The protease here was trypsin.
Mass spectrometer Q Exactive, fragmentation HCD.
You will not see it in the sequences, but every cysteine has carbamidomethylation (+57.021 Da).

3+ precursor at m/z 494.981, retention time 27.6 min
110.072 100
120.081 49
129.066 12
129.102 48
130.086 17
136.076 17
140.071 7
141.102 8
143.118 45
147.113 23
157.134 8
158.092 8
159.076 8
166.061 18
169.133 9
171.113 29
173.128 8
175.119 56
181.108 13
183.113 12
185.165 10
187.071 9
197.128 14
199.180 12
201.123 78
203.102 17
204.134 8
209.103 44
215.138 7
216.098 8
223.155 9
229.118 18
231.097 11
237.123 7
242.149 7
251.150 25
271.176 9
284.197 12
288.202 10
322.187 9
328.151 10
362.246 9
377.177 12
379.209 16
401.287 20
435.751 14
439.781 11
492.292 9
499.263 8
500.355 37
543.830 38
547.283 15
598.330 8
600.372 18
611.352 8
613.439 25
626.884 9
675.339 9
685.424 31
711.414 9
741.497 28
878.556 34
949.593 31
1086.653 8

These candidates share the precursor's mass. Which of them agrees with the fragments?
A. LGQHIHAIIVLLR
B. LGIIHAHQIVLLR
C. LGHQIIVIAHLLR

B: LGIIHAHQIVLLR.

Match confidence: very high, 99%
Explained peaks: 110.07 imm. H | 143.12 a2 | 158.09 y1-NH3 | 171.11 b2 | 175.12 y1 | 181.11 HA-CO internal | 209.10 HA internal | 223.16 IH-CO internal | 242.15 QI internal | 251.15 IH internal | 271.18 y2-NH3 | 284.20 b3 | 288.20 y2 | 322.19 IHA internal | 379.21 HQI internal | 401.29 y3 | 435.75 b8 2+ | 439.78 y7 2+ | 492.29 b9 2+ | 500.36 y4 | 543.83 y9 2+ | 600.37 y10 2+ | 613.44 y5 | 685.42 y12 2+ | 741.50 y6 | 878.56 y7 | 949.59 y8 | 1086.65 y9